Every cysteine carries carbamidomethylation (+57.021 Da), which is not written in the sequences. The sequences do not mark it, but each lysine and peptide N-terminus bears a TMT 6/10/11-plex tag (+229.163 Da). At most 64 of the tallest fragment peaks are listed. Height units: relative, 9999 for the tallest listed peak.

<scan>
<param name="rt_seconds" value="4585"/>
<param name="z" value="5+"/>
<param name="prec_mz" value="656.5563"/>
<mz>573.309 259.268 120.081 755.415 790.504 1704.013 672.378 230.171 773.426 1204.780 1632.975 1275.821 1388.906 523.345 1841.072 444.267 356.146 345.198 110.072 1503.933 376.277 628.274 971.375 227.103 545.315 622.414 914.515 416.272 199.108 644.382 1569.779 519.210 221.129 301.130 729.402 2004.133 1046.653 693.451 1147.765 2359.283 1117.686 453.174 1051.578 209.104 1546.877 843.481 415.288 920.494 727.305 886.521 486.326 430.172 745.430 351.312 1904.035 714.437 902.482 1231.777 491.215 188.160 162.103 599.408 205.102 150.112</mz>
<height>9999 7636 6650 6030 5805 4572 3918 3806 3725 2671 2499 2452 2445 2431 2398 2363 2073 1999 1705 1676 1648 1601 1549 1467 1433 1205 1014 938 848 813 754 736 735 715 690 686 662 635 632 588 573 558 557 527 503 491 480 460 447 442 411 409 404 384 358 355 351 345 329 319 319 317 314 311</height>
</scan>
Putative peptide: DVEVTFPEEYHAEDLAGKPAVFK (99%)
Mods: only the fixed ones; Chemical formula: C143[13C]12H235N30[15N]3O44; Monoisotopic mass: 3277.7479 Da; Mass error: -0.9 ppm; Explained intensity: 81%; Cleavages seen: 20 of 22
Labelled peaks: immonium H = 110.072, immonium F = 120.081, int PE-28 = 199.108, int HA = 209.104, int PE = 227.103, cleaved tag = 230.171, int YH = 301.130, b1 = 345.198, int PEE = 356.146, y1 = 376.277, int GK = 415.288, a2 = 416.272, int EYH = 430.172, b2 = 444.267, int HAED = 453.174, int AGK = 486.326, int PEEY = 519.210, y2 = 523.345, a3 = 545.315, b3 = 573.309, int LAGK = 599.408, y3 = 622.414, a4 = 644.382, b4 = 672.378, y4 = 693.451, int PEEYHA = 727.305, a5 = 745.430, b5-18 = 755.415, b5 = 773.426, y5 = 790.504, b6-18 = 902.482, b6 = 920.494, y6 = 1147.765, y7 = 1204.780, y8 = 1275.821, y9 = 1388.906, y10 = 1503.933, y11 = 1632.975, y12 = 1704.013, y13 = 1841.072, y14 = 2004.133, y17 = 2359.283

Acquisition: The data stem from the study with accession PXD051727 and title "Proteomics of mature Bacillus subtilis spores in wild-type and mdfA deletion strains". The sample originates from Bacillus subtilis PY79. The sample: strain: PY79; material: mature spores; extract: high pH reversed-phase peptide fraction; fraction: 4. The digestion used trypsin. Note that the instrument was Orbitrap Fusion.